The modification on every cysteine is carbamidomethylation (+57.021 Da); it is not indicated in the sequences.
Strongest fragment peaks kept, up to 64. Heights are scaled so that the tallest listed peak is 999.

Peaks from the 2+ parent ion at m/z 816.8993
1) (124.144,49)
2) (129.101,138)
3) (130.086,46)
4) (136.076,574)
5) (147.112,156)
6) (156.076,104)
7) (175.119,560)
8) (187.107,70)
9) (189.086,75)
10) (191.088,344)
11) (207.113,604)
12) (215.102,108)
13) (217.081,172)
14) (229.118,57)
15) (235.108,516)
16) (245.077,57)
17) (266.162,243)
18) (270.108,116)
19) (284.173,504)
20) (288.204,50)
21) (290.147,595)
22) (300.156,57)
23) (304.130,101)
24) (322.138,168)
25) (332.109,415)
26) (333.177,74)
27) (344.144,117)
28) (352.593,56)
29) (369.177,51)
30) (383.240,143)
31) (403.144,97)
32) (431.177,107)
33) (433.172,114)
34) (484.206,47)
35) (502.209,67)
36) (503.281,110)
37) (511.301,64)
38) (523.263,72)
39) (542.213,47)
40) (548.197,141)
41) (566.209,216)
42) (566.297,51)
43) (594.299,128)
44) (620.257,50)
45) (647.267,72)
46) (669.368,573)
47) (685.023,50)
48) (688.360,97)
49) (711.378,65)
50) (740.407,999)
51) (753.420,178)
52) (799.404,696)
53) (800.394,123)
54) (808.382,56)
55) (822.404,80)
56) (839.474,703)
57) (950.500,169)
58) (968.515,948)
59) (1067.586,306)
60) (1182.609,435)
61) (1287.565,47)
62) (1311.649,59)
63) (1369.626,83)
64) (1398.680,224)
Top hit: YASEDVEVAGTQVHK
Confidence: 99%
Molecular formula: C70H109N19O26
Monoisotopic mass: 1631.7791 Da
Precursor mass error: +3.0 ppm
Matched intensity: 71%
Cleavages seen: 12 of 14
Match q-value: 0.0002
Protein match: Cholestanetriol 26-monooxygenase (vdh3, A0ABY3YYC6)
Protein positions: 335-349
Species: Streptomyces rimosus
Neutral mass: 1631.784 Da
Ion assignments:
129.10 → y(1)-H2O
130.09 → y(1)-NH3
136.08 → imm(Y)
147.11 → y(1)
187.11 → DV-CO internal
189.09 → SE-CO internal
207.11 → a(2)
215.10 → DV internal
217.08 → SE internal
229.12 → VE internal
235.11 → b(2)
245.08 → ED internal
266.16 → y(2)-H2O
284.17 → y(2)
300.16 → EVA internal
304.13 → b(3)-H2O
322.14 → b(3)
332.11 → SED internal
344.14 → EDV internal
383.24 → y(3)
403.14 → ASED internal
431.18 → SEDV internal
433.17 → b(4)-H2O
511.30 → y(4)
548.20 → b(5)-H2O
566.21 → b(5)
647.27 → b(6)-H2O
669.37 → y(6)
740.41 → y(7)
808.38 → parent-NH3++
839.47 → y(8)
950.50 → y(9)-H2O
968.52 → y(9)
1067.59 → y(10)
1182.61 → y(11)
1311.65 → y(12)
1398.68 → y(13)

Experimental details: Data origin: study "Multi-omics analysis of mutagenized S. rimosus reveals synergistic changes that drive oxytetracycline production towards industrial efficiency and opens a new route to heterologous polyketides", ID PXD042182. The sample was prepared from Streptomyces rimosus subsp. rimosus. The sample: material: cells. Cleaved with trypsin. What were the spectra measured on? Q Exactive HF. The software merged each recognised isotope cluster into one peak at charge 1.